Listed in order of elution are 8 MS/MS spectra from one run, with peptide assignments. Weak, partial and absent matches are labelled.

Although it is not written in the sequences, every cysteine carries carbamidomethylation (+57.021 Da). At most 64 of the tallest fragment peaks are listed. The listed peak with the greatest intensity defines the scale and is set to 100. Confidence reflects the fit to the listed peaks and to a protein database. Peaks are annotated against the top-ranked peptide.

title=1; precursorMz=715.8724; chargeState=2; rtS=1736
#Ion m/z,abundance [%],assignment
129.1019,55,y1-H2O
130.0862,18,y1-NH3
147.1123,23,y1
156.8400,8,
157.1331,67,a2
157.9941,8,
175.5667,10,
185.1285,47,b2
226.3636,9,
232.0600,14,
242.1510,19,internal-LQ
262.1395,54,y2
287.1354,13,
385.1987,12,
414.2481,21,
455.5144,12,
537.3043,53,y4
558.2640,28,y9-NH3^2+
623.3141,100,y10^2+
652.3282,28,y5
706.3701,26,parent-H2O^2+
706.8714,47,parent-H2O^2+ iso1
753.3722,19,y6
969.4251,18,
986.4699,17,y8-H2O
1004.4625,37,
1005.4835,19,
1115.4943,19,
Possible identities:
  AILQNHTDFKDK picked at isotope +1, 0.90
Share of listed intensity explained: 75%
Protein: Histone-arginine methyltransferase CARM1 (CARM1, Q86X55)

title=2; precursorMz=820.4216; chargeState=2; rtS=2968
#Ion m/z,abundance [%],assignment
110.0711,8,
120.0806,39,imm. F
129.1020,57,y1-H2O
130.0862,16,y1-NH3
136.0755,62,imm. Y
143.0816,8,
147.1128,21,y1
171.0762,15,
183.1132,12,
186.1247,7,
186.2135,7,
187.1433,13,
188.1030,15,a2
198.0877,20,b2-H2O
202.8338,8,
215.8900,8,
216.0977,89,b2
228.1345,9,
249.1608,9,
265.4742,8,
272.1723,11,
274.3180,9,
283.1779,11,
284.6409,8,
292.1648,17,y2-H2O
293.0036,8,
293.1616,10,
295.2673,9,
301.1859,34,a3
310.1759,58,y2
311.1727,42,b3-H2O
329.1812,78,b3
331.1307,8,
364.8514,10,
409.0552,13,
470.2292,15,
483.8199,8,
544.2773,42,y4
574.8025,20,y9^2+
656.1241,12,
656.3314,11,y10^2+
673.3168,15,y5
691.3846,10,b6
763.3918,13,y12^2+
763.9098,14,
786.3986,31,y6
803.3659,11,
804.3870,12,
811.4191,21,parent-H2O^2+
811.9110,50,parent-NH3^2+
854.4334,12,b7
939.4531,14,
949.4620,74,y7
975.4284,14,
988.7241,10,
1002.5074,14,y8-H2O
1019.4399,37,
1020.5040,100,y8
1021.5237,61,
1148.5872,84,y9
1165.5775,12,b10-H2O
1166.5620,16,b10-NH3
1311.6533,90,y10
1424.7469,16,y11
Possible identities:
  NTLYKAYLESFYK, 0.99
Error: -0.4 ppm
Share of listed intensity explained: 74%
Protein: V-type proton ATPase subunit d 1 (ATP6V0D1, P61421)

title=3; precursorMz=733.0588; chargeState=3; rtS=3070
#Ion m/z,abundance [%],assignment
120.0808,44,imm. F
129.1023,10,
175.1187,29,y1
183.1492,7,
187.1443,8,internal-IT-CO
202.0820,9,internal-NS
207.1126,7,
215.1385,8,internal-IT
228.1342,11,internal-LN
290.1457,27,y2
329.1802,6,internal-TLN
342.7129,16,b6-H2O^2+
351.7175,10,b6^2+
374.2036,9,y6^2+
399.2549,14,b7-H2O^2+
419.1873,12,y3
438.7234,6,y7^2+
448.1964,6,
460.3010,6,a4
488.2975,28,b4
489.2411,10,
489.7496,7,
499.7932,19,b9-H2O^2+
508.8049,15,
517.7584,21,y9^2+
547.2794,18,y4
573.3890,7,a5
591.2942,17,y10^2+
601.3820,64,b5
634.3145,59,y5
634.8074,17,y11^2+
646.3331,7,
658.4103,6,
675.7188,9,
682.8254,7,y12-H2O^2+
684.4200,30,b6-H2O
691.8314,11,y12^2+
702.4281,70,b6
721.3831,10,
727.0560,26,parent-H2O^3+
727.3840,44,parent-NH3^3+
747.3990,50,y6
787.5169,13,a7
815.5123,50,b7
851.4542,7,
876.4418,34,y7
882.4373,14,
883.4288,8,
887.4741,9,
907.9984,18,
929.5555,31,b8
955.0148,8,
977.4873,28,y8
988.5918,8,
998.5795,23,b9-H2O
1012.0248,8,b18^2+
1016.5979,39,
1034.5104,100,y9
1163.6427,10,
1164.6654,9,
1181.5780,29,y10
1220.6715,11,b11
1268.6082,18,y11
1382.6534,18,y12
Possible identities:
  RAFIITLNSFGTELSKEDR, 0.50
  RAFIITINSFGTELSKEDR, 0.50
The I/L forms fit the peaks equally well.

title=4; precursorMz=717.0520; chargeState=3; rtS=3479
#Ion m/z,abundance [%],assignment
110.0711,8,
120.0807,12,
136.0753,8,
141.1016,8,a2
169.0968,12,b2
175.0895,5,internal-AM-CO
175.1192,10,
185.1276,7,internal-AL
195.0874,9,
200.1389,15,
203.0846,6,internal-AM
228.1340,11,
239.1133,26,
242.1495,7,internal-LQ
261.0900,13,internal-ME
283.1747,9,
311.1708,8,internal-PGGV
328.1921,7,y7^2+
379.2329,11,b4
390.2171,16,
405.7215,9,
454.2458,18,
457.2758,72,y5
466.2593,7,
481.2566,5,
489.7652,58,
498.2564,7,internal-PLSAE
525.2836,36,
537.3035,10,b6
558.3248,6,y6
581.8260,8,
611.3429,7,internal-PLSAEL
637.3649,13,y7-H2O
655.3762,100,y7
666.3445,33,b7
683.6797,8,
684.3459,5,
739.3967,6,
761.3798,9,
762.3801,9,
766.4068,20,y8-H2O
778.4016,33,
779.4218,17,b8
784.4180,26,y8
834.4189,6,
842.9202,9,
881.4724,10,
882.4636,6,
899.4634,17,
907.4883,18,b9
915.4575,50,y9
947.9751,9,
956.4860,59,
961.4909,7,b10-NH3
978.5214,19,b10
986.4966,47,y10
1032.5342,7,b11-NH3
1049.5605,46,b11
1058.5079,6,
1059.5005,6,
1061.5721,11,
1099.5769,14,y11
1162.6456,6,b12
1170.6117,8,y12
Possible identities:
  PAPLSAELQAALAMEPTPGGVK picked at isotope +1, 0.90
Share of listed intensity explained: 57%
Protein: Diphosphomevalonate decarboxylase (MVD, P53602)

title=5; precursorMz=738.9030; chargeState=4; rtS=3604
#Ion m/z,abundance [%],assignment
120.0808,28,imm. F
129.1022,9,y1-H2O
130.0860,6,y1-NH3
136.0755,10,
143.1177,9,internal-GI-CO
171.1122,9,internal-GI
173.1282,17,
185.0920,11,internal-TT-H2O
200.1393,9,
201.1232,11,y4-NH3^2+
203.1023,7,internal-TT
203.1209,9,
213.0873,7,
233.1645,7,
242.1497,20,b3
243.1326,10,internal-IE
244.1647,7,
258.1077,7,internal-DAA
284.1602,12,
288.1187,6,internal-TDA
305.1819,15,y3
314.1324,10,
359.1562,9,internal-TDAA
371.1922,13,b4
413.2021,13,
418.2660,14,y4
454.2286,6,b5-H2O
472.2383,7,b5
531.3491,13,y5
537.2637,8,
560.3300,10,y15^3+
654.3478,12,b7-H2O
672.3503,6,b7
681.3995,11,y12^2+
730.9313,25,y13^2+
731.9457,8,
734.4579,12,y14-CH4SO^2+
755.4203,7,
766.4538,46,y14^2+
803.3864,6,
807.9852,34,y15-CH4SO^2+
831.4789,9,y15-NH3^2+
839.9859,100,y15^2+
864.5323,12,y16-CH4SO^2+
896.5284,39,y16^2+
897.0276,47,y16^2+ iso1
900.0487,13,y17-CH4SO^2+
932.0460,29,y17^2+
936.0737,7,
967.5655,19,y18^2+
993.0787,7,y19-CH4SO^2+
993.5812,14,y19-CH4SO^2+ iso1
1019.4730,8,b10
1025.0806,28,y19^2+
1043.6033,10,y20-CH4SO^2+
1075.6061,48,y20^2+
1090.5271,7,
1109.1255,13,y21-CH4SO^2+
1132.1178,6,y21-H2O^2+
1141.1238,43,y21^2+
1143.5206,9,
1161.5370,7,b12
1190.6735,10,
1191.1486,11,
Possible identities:
  AGIETTVMTDAAIFAVM[Oxidation]SRVNKVIIGTK, 0.99
Error: +0.2 ppm
Share of listed intensity explained: 83%
Protein: Translation initiation factor eIF2B subunit beta (EIF2B2, P49770)

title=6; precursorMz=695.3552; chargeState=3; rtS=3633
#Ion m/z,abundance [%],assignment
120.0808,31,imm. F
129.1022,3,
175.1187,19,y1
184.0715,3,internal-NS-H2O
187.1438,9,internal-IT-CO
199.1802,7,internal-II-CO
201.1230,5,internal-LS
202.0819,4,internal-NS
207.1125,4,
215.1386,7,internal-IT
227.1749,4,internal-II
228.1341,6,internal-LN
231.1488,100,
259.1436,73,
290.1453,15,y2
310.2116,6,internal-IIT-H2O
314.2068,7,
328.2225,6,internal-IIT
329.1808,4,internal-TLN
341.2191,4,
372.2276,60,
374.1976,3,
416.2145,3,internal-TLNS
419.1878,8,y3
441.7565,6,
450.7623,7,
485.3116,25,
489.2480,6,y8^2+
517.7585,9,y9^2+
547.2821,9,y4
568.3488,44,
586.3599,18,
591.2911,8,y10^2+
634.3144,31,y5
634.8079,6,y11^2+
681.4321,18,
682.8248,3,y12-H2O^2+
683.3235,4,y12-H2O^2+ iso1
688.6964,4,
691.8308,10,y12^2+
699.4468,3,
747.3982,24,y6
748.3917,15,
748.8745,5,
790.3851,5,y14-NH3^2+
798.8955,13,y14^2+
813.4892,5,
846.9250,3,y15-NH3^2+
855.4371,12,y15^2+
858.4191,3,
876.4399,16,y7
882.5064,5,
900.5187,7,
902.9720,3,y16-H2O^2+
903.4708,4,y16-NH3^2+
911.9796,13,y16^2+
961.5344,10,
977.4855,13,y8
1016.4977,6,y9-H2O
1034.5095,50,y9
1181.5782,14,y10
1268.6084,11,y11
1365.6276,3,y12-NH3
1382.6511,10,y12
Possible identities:
  [Carbamyl]-AFIITLNSFGTELSKEDR, 0.45
  [Carbamyl]-AFIITINSFGTELSKEDR, 0.45
The I/L forms fit the peaks equally well.

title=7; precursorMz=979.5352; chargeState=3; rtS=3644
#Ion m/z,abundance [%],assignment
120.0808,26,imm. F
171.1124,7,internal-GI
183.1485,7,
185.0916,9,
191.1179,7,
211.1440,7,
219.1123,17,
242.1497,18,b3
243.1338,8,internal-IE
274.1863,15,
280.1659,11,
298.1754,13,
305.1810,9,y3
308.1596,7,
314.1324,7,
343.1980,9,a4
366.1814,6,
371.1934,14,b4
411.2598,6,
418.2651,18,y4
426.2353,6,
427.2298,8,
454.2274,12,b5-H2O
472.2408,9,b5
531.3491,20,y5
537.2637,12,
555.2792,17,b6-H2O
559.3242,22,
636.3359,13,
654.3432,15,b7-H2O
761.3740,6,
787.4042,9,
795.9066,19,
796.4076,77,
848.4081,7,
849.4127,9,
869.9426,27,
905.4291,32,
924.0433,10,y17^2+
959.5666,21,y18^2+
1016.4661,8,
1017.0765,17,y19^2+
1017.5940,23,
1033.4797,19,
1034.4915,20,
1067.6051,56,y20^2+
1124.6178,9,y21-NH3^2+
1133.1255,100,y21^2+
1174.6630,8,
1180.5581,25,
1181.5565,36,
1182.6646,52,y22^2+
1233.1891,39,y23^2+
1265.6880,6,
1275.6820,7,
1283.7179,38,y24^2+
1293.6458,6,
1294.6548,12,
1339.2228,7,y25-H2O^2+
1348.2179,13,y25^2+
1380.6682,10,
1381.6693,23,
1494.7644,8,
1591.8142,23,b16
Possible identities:
  AGIETTVMTDAAIFAVMSRVNKVIIGTK, 0.90
Error: -1.3 ppm
Share of listed intensity explained: 50%
Protein: Translation initiation factor eIF2B subunit beta (EIF2B2, P49770)
Looks chimeric with: FAFPLSLFQGSSDGVEVR, 2+, precursor 978.50. Ions: b2 219.1123, y2 274.1863, b3 366.1814, y7 761.3740, y8 848.4081, y9 905.4291, y11 1180.5581, y12 1293.6458, y13 1380.6682

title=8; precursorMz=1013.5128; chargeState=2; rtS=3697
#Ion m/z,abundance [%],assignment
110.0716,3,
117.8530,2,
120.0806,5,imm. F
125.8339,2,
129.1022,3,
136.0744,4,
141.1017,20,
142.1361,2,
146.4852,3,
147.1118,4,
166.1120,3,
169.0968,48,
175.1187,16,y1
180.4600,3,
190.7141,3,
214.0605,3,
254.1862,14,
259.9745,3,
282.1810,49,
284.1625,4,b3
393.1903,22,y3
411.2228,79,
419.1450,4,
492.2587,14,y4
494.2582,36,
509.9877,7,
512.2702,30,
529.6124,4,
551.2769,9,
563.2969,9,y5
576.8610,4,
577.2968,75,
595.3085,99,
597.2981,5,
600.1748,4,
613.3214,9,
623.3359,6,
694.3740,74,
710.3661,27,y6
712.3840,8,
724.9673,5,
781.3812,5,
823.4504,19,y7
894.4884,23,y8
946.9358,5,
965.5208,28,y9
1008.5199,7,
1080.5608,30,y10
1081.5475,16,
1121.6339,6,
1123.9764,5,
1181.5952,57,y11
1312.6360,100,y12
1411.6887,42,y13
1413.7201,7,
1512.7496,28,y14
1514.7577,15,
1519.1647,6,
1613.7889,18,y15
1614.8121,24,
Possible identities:
  [Acetyl]-AGIETTVMTDAAIFAVMSR, 0.90
Error: +9.8 ppm
Share of listed intensity explained: 38%
Protein: Translation initiation factor eIF2B subunit beta (EIF2B2, P49770)

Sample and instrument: The sample comes from Homo sapiens. Proteins were digested with trypsin. Acquired with HCD fragmentation.